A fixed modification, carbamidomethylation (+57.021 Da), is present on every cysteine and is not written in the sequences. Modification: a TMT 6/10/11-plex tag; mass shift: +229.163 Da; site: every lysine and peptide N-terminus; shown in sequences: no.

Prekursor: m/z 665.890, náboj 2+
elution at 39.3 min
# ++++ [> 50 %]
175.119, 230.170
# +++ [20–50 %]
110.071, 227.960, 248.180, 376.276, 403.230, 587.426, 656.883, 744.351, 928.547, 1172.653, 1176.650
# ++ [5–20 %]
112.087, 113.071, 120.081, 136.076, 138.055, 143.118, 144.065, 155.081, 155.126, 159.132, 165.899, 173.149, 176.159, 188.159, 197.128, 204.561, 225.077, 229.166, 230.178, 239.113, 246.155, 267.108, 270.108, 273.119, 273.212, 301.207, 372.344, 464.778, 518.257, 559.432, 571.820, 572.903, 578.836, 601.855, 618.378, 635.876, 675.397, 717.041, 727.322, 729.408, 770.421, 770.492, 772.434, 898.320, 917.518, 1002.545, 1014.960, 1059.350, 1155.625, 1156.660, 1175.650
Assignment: KPEDLDR (65%)
Neutral mass: 1329.765 Da
Ion assignments:
ion	m/z
imm R-NH3	112.087
y1	175.119
cleaved tag	230.170
y2-NH3	273.119
y3	403.230
b4++	464.778
y4	518.257
a1	559.432
b6++	578.836
b1	587.426
p-H2O++	656.883
y6-NH3	727.322
y6	744.351
b4	928.547
b6	1156.660

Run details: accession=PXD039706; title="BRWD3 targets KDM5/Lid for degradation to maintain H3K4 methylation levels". Organism of origin: Drosophila melanogaster. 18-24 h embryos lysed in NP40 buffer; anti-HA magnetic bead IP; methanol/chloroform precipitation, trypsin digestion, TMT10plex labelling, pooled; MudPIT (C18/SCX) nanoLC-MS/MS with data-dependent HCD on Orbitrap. Experimental condition: material: embryos; time: 18-24 h after egg laying; extract: anti-HA immunoprecipitation; mixed conditions: BRWD3-HA IP and Oregon-R control IP, 3 replicates each. The peptides result from digestion with trypsin. MS2 spectra: HCD, acquired on Orbitrap Fusion.